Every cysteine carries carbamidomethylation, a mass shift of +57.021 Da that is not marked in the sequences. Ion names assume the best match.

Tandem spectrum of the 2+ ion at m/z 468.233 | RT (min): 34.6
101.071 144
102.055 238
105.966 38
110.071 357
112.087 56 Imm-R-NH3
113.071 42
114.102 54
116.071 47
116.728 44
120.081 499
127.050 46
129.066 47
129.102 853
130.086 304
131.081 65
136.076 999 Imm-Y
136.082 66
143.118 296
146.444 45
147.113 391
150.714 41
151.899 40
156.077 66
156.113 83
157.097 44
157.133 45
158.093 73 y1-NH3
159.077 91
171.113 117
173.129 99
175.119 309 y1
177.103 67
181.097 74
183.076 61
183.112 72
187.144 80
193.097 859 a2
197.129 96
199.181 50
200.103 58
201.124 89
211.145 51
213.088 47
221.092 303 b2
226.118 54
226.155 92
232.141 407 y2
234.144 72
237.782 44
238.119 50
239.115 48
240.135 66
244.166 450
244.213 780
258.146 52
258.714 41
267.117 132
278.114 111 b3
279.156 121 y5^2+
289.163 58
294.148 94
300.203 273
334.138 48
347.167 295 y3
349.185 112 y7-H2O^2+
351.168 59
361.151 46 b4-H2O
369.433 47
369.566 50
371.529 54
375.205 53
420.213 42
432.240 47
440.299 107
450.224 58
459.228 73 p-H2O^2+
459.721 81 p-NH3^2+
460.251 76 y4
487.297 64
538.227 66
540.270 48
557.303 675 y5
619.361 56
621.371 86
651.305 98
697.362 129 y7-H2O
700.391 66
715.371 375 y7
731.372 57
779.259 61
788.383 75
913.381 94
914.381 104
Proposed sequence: GYGTPIN(+0.98)GR, firm, 99%
Modified residues: deamidation on N7 | Intensity explained: 37% | Bond coverage: 7 of 8 | Residues the ladder does not order: G1-Y2

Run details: The sample was taken from Entamoeba histolytica HM-1:IMSS. The sample: strain: HM-1:IMSS; material: trophozoites; genotype: HA-EhRacM overexpression; treatment: DSP crosslinking; medium: BIS medium; extract: anti-HA co-immunoprecipitation eluate. The peptides come from proteins digested with trypsin. The mass spectrometer used for acquisition was Orbitrap Fusion Lumos.